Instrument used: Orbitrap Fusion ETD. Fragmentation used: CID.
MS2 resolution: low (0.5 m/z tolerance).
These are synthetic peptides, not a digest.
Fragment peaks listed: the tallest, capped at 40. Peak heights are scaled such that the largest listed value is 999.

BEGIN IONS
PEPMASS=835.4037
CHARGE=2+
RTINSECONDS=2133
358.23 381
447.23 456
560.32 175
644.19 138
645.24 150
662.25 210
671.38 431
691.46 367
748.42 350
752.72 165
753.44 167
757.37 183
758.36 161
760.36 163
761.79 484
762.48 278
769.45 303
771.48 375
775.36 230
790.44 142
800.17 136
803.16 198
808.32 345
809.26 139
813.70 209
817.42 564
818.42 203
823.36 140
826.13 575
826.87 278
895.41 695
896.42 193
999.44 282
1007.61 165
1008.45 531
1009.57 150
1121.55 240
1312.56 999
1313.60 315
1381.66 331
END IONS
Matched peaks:
* 358.23 = y3 +PLE
* 671.38 = y6 +PSE
* 808.32 = y7 +H
* 895.41 = y8 +S
* 1008.45 = y9 +L
* 1121.55 = y10 +L
* 1381.66 = y12 +PY
* 691.46 = y12++
* 748.42 = y13++ +N
* 662.25 = b6
* 775.36 = b7 +L
* 999.44 = b9 +SH
* 1312.56 = b12 +PSE
* 761.79 = b14++ +PL
* 644.19 = b6-H2O
* 645.24 = b6-NH3
* 757.37 = b7-H2O
* 826.13 = precursor-H2O++
* 809.26 = y7 isotope
* 896.42 = y8 isotope
* 1009.57 = y9 isotope
* 1313.60 = b12 isotope
Best match: SSNPYLLSHPSEPLE
Match confidence: firm
Calculated mass: 1668.7995 Da
Matched intensity: 64%
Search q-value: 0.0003
Observed mass: 1668.793 Da